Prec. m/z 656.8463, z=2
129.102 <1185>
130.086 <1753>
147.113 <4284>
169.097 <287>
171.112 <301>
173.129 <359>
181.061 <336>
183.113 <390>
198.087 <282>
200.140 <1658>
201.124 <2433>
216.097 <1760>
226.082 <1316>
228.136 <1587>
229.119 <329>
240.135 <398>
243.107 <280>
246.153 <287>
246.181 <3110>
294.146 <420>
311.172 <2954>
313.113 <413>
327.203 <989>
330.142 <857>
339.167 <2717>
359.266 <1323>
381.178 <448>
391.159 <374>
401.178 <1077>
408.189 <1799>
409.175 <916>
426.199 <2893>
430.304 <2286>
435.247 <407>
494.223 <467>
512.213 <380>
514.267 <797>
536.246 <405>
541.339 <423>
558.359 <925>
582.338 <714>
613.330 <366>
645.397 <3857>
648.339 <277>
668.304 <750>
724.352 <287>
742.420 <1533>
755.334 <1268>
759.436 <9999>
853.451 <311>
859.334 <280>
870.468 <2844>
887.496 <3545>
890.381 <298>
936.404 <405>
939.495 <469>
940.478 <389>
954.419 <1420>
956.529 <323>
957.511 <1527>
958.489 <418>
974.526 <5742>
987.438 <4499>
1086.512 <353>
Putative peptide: [-17.0265]-QNLSQNSQALVK, probability 0.99
PTMs: cyclisation to pyroglutamate on the N-terminus; Elemental formula: C55H93N17O20; Monoisotopic mass: 1311.6783 Da; Share of listed intensity explained: 83%; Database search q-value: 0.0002
What each peak is: [(129.102, "y1-H2O"), (130.086, "y1-NH3"), (147.113, "y1"), (173.129, "int. LS-CO"), (183.113, "int. LS-H2O"), (198.087, "a2"), (200.140, "int. NL-CO"), (201.124, "int. LS"), (216.097, "int. SQ"), (226.082, "b2"), (228.136, "int. NL"), (243.107, "int. QN"), (246.181, "y2"), (311.172, "a3"), (330.142, "int. SQN"), (339.167, "b3"), (359.266, "y3"), (401.178, "int. NSQA"), (408.189, "b4-H2O"), (409.175, "b4-NH3"), (426.199, "b4"), (430.304, "y4"), (435.247, "y8-H2O++"), (536.246, "b5-H2O"), (541.339, "y5-NH3"), (558.359, "y5"), (645.397, "y6"), (648.339, "p-NH3++"), (668.304, "b6"), (742.420, "y7-NH3"), (755.334, "b7"), (759.436, "y7"), (870.468, "y8-NH3"), (887.496, "y8"), (954.419, "b9"), (956.529, "y9-H2O"), (957.511, "y9-NH3"), (974.526, "y9")]

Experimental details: The study covers Spodoptera frugiperda and Trichoplusia ni. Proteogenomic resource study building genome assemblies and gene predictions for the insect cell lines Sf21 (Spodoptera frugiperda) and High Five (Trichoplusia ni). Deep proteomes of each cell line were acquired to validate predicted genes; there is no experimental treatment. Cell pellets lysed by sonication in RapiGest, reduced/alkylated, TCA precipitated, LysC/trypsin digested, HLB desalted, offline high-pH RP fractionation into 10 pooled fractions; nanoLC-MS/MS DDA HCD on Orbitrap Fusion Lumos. Sample conditions: strain: High Five; material: cells; extract: tryptic peptides, high pH reversed-phase prefractionated; method: MaxQuant Andromeda peak list, HCD FTMS. The sample was digested using trypsin. Fragment m/z values are singly charged equivalents where a charge could be assigned, and as recorded otherwise.